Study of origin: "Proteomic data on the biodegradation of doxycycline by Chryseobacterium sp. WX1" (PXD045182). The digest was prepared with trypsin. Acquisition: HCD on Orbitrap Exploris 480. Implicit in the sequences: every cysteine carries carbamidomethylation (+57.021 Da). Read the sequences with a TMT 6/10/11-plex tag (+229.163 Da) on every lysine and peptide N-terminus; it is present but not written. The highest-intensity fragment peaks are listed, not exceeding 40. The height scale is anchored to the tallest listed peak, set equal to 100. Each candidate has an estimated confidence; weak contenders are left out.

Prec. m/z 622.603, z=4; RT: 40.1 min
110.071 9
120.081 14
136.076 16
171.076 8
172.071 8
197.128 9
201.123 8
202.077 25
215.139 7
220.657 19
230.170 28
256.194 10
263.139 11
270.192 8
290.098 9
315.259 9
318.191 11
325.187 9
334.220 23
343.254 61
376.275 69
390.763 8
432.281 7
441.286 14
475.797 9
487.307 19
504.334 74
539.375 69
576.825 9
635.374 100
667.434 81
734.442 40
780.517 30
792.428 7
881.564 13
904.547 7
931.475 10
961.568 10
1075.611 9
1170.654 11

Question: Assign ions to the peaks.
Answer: 376.28 = y_1 | 504.33 = y_2 | 635.37 = y_3 | 318.19 = y_3(2+) | 734.44 = y_4 | 904.55 = y_6 | 961.57 = y_7 | 1075.61 = y_8 | 343.25 = b_1 | 539.38 = b_3 | 667.43 = b_4 | 780.52 = b_5 | 881.56 = b_6 | 1170.65 = b_9 | 487.31 = y_2-17 | 315.26 = a_1 | 172.07 = int NG | 197.13 = int PV | 215.14 = int LT | 290.10 = int SSD | 325.19 = int PVQ | 230.17 = whole tag

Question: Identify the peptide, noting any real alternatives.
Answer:
  IPVQLTSSDIENGGLVMQK (99%)